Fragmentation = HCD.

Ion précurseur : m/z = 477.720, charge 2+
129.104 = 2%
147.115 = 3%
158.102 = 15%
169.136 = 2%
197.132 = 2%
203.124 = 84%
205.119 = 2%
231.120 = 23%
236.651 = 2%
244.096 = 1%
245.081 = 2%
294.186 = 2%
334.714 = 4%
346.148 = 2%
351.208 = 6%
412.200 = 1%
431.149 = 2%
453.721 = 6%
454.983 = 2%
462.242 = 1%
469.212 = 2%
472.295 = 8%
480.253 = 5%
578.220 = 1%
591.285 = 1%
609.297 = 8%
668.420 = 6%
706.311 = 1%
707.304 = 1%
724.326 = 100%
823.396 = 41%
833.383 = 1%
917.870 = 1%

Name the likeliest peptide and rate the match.
MVDEEGFK
Probability: 0.99

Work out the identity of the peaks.
y6 = 724.326; a2 = 203.124; y7 = 823.396; b2 = 231.120; y5 = 609.297; y3 = 351.208; y4 = 480.253; y1 = 147.115; b3 = 346.148; y1-H2O = 129.104; precursor-NH3++ = 469.212; int. DE = 245.081; int. DEEG = 431.149; y2 = 294.186; y6-NH3 = 707.304; y6-H2O = 706.311; y5-H2O = 591.285; y7++ = 412.200; y4-H2O = 462.242

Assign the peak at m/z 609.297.
That's y5 at m/z 609.297, in other words the last 5 residues (EEGFK), charge 1+.

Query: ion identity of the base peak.
What appears at m/z 724.326 is y6, namely the last 6 residues (DEEGFK), charge 1+.

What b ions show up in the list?
b2 and b3.

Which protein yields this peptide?
Cytosolic arginine sensor for mTORC1 subunit 1 (CASTOR1, Q8WTX7), residues 54 to 61.